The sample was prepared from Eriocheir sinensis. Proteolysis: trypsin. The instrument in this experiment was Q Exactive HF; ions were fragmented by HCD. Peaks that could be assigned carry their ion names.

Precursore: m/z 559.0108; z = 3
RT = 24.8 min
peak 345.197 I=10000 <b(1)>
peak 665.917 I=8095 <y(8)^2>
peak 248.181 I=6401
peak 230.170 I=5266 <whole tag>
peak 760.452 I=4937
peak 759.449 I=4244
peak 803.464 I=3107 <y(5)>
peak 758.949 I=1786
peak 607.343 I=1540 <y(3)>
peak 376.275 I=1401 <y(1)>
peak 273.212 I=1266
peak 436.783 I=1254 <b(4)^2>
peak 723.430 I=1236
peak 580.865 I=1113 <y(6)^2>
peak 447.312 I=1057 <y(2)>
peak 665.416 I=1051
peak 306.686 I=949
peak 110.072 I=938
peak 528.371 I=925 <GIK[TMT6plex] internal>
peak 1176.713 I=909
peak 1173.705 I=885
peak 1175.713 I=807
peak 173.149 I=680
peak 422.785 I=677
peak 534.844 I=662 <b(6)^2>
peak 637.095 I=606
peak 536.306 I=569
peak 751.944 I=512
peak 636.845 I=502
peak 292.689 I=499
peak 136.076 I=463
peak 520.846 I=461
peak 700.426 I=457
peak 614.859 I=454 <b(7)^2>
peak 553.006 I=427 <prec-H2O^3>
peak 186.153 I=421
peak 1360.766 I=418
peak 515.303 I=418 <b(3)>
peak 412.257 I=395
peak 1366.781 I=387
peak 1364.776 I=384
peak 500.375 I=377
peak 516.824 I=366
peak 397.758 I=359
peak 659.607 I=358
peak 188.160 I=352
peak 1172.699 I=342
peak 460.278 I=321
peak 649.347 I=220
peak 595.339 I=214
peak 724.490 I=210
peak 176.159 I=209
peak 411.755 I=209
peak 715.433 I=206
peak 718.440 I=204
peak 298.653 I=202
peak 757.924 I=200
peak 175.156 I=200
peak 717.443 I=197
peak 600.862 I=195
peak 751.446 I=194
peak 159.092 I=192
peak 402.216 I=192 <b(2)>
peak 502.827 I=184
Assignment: [TMT6plex]-N[Deamidated]GIK[TMT6plex]PVC[Carbamidomethyl]AK[TMT6plex] (99%)
Mods: a TMT 6/10/11-plex tag on the N-terminus, deamidation on N1, a TMT 6/10/11-plex tag on K4, carbamidomethylation on C7 and a TMT 6/10/11-plex tag on K9 | Monoisotopic mass: 1674.0107 Da | Intensity explained: 48% | Cleavages seen: 7 of 8 | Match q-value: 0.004 | Order taken from the database: P5-V6